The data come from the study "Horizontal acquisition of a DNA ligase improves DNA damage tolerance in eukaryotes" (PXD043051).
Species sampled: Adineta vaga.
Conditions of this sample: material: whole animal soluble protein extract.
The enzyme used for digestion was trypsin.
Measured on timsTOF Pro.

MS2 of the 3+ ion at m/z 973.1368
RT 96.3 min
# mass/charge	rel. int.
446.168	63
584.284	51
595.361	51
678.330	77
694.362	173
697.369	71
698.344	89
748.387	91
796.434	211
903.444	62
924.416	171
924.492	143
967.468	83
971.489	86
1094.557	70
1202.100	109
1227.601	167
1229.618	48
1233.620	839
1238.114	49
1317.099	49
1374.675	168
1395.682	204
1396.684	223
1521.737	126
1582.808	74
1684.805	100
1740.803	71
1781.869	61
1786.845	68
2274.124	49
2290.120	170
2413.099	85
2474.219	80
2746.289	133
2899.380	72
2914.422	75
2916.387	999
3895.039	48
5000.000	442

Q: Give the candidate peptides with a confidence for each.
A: {"HGELFLVQSTDFFYPLVDDPYVMGK": "90%"}

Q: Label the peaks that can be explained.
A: y6 = 694.362, y8 +DD = 924.416, y11 +PLV = 1233.620, y12 +Y = 1396.684, b5 = 584.284, b6 +L = 697.369, b7 +V = 796.434, b8 +Q = 924.492, b11 +STD = 1227.601, b12 +F = 1374.675, b13 +F = 1521.737, b14 +Y = 1684.805, b15 +P = 1781.869, b10-H2O = 1094.557, precursor-NH3 3+ = 967.468

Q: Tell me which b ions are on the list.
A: b5, b6, b7, b8, b11, b12, b13, b14 and b15.

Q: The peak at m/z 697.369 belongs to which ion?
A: m/z 697.369 is labelled b6, which refers to the first 6 residues (HGELFL), charge 1+.

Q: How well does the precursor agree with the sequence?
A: theoretical_mz=973.1421; error=-5.4 ppm.

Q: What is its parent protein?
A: Selenide, water dikinase (XAT740_LOCUS25413, A0A814YX64, Adineta ricciae), residues 432 to 456 (not unique: other genes encoding it, 2).